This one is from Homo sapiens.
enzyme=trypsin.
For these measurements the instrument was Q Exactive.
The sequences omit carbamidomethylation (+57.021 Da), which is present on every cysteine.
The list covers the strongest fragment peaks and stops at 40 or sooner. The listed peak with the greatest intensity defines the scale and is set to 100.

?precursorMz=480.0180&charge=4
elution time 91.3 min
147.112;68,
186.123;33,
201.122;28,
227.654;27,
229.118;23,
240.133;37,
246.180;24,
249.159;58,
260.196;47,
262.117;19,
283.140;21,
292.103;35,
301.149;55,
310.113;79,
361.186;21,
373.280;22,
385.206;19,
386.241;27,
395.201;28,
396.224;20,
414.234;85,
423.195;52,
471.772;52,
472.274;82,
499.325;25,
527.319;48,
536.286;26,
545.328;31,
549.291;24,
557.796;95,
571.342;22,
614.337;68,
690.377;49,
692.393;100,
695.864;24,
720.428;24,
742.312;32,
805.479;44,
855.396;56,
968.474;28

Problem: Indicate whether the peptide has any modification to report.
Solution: No reportable modification.

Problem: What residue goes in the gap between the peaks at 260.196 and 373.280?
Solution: The spacing comes out at 113.084. That corresponds to leucine or isoleucine (L/I), residue mass 113.084.

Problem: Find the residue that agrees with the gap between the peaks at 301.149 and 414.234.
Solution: Here the gap is 113.085, a match for leucine or isoleucine (L/I) with its residue mass of 113.084.

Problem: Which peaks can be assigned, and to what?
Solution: y1 +K at 147.11; y2 +L at 260.20; y3 +I at 373.28; y5 +GD at 545.33; y6 +F at 692.39; y7 +I at 805.48; y8 2+ +H at 471.77; y10 2+ +GD at 557.80; y11 2+ +I at 614.34; y12 2+ +Y at 695.86; b2 +GK at 186.12; b3 +D at 301.15; b4 +I at 414.23; b5 +L at 527.32; b6 +Y at 690.38; b3-H2O at 283.14; b4-H2O at 396.22; a4 at 386.24; a5 at 499.33; internal-DI-CO at 201.12; internal-DI at 229.12; internal-GDH at 310.11; internal-IGDH at 423.20

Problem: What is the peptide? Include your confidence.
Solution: GKDILYIGDHIFGDILK (prob. 99%)